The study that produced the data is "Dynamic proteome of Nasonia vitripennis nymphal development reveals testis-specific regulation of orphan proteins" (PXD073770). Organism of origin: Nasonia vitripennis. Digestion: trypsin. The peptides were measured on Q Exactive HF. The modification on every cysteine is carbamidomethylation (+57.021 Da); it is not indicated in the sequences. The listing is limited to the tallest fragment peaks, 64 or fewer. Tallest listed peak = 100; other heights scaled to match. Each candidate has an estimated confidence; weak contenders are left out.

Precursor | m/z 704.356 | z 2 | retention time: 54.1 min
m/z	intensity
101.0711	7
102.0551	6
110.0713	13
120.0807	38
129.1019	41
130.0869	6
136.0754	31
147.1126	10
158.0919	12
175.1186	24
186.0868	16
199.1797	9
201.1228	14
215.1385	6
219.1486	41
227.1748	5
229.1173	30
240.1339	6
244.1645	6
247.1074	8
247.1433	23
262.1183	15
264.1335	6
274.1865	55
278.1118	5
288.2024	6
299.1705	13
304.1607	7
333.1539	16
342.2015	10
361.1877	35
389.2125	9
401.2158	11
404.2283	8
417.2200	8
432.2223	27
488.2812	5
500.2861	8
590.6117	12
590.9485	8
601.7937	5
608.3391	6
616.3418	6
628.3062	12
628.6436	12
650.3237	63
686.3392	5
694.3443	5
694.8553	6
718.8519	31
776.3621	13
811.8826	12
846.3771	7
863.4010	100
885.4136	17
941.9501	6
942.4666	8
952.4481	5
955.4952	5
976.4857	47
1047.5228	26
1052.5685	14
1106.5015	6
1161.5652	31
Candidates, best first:
- VFNAICSQVDVR (very high, 99%)
Bonds covered: 9 of 11
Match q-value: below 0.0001
Organism: Nasonia vitripennis
Measured neutral mass: 1406.697 Da
Residues the ladder does not order: V1-F2, C6-S7
Peak identities: 175.1186: y1+, 274.1865: y2+, 389.2125: y3+, 488.2812: y4+, 616.3418: y5+, 863.4010: y7+, 976.4857: y8+, 1047.5228: y9+, 1161.5652: y10+, 247.1433: b2+, 361.1877: b3+, 432.2223: b4+, 158.0919: y1-NH3+, 686.3392: y6-NH3+, 846.3771: y7-NH3+, 219.1486: a2+, 404.2283: a4+, 186.0868: int. NA, 262.1183: int. FN, 299.1705: int. NAI, 333.1539: int. FNA, 101.0711: immonium Q, 120.0807: immonium F